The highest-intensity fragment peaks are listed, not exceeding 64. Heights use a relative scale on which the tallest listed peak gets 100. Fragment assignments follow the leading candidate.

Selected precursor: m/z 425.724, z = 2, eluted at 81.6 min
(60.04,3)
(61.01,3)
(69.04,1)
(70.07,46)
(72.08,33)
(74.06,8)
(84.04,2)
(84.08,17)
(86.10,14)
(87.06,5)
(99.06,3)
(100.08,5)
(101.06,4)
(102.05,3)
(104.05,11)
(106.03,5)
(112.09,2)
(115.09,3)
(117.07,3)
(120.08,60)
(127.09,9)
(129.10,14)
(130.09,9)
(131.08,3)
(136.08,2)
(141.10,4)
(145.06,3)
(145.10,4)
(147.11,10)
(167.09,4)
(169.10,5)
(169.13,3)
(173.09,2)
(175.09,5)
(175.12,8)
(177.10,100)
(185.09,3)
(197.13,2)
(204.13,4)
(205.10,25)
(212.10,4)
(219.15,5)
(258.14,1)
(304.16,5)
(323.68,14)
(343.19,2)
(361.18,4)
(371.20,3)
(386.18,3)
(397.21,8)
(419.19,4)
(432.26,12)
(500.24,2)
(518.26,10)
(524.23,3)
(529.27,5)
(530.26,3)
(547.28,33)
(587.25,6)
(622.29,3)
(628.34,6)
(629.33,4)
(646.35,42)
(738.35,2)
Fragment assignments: 177.10 = a2 | 120.08 = immonium F | 646.35 = y5 | 72.08 = immonium V | 547.28 = y4 | 205.10 = b2 | 84.08 = immonium K-NH3 | 323.68 = y5(2+) | 129.10 = y1-H2O | 432.26 = y3 | 147.11 = y1 | 130.09 = y1-NH3 | 397.21 = y6(2+) | 628.34 = y5-H2O | 304.16 = b3 | 529.27 = y4-H2O | 419.19 = b4 | 102.05 = immonium E | 371.20 = int(VDR) | 112.09 = immonium R-NH3 | 84.04 = immonium E-H2O | 500.24 = int(VDRE) | 258.14 = y2-H2O
Rank 1: GFVDREK
How sure: near certain
Other possibilities: none
Modified residues: none | Formula: C37H59N11O12 | Matched intensity: 65% | Cleavages seen: 5 of 6 | Observed mass: 849.433 Da | Order taken from the database: R5-E6

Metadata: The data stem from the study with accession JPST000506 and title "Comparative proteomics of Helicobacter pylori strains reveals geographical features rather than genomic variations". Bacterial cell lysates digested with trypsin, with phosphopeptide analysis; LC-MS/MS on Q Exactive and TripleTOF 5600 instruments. Digestion enzyme: trypsin.